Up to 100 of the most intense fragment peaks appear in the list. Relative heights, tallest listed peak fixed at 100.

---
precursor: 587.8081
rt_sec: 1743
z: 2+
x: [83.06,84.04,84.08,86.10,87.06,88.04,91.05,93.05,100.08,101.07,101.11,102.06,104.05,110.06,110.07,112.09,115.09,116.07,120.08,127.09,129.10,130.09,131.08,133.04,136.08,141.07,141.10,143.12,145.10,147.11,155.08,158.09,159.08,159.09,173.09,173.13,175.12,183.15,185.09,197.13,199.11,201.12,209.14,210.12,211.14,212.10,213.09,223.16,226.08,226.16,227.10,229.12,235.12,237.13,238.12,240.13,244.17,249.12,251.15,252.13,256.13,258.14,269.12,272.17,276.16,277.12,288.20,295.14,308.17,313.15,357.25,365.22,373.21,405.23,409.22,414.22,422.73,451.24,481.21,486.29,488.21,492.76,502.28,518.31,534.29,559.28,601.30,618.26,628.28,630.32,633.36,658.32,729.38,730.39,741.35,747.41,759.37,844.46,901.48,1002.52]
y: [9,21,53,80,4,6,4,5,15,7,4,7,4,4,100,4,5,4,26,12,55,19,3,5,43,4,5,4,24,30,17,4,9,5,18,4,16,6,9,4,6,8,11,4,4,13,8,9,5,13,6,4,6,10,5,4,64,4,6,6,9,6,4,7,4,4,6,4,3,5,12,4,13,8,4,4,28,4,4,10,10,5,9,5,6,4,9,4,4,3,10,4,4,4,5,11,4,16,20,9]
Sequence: ATTGPNFELPK (99%)
Mods: none | Molecular formula: C53H83N13O17 | Calculated monoisotopic mass: 1173.6030 Da | Precursor mass error: -1.1 ppm | Share of listed intensity explained: 53% | Backbone bonds with an ion: 9 of 10 | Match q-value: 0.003 | Observed mass: 1173.602 Da
What each peak is: 84.04 (immonium E-H2O); 84.08 (immonium K-NH3); 86.10 (immonium L/I); 87.06 (immonium N); 101.11 (immonium K); 102.06 (immonium E); 120.08 (immonium F); 129.10 (y_1-H2O); 130.09 (y_1-NH3); 145.10 (a_2); 147.11 (y_1); 155.08 (b_2-H2O); 173.09 (b_2); 226.16 (y_2-H2O); 244.17 (y_2); 256.13 (b_3-H2O); 269.12 (internal GPN); 313.15 (b_4-H2O); 357.25 (y_3); 414.22 (y_7-NH3++); 422.73 (y_7++); 451.24 (y_8++); 486.29 (y_4); 488.21 (internal PNFE); 492.76 (y_9-H2O++); 601.30 (internal PNFEL); 633.36 (y_5); 747.41 (y_6); 844.46 (y_7); 901.48 (y_8); 1002.52 (y_9)

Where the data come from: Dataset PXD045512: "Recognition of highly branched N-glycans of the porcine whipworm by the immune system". The sample originates from Trichuris suis. The protease here was trypsin. Acquisition instrument: Q Exactive.